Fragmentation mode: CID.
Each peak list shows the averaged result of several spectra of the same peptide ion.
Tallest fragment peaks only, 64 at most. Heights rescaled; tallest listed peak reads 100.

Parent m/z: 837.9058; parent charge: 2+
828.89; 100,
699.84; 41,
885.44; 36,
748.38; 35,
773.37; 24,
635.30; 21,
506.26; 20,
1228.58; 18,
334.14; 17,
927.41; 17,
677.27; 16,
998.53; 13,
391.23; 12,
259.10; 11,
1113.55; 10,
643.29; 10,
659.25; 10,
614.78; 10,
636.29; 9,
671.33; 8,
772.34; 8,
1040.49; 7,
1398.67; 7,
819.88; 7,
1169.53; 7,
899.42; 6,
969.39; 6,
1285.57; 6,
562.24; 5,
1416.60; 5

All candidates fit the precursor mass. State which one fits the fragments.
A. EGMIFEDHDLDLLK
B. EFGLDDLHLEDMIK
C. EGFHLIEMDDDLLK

EFGLDDLHLEDMIK (B). A count of matched b and y ions gives 1 for A, 19 for B and 3 for C.

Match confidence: very high
Fragment matches:
mz,ion
828.89,precursor-18^2+
699.84,y12^2+
885.44,y7
748.38,y6
773.37,y13^2+
635.30,y5
506.26,y4
1228.58,y10
334.14,b3
927.41,b8
677.27,b6
998.53,y8
391.23,y3
259.10,b2-18
1113.55,y9
659.25,b6-18
614.78,y10^2+
636.29,y5 13C
671.33,y11^2+
772.34,b7-18
1040.49,b9
1398.67,y12
1169.53,b10
899.42,a8
562.24,b5